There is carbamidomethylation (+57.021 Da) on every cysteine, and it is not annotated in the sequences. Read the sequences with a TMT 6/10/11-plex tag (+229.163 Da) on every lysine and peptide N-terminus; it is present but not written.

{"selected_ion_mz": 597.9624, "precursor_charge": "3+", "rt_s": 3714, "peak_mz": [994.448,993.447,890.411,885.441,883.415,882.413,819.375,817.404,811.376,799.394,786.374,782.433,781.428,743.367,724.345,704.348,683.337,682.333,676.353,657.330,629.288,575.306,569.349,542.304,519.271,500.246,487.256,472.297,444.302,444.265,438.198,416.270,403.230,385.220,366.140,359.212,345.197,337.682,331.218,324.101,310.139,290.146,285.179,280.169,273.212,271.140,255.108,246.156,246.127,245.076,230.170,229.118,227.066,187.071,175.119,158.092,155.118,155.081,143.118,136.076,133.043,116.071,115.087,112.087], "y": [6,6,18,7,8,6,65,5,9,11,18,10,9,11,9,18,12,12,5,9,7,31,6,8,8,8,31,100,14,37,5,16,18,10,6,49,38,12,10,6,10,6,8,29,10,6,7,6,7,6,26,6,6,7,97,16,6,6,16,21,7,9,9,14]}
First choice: DVMEDAVEDRLDR - 99%
Elemental formula: C70[13C]4H123N20[15N]O28S | Monoisotopic mass: 1790.8672 Da | Share of listed intensity explained: 56% | Source protein: Syntaxin-binding protein 2 (STXBP2, Q15833) | Organism: Homo sapiens | Measured neutral mass: 1790.865 Da
Matched peaks:
* 175.119 = y1
* 290.146 = y2
* 403.230 = y3
* 280.169 = y4 2+
* 337.682 = y5 2+
* 487.256 = y8 2+
* 724.345 = y12 2+
* 345.197 = b1
* 444.265 = b2
* 575.306 = b3
* 704.348 = b4
* 819.375 = b5
* 890.411 = b6
* 158.092 = y1-NH3
* 385.220 = y3-H2O
* 542.304 = y4-NH3
* 657.330 = y5-NH3
* 786.374 = y6-NH3
* 885.441 = y7-NH3
* 416.270 = a2
* 676.353 = a4
* 187.071 = int DA
* 227.066 = int ED-H2O
* 229.118 = int VE
* 245.076 = int ED
* 500.246 = int VEDR
* 112.087 = immonium R-NH3
* 230.170 = cleaved tag
Likely interfering peptide: ELPPDQAEYCIAR, 3+, precursor 597.64. Ions: y2 246.156, b2 472.297, y4 519.271, b3 569.349, y5 682.333, b5 781.428, y6 811.376, y7 882.413

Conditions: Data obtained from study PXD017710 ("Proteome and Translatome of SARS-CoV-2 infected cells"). Taxonomy: Homo sapiens. Sample details: run type: fraction series; material: cells; fraction: 1. The proteins underwent trypsin digestion. The instrument in this experiment was Q Exactive HF; ions were fragmented by HCD.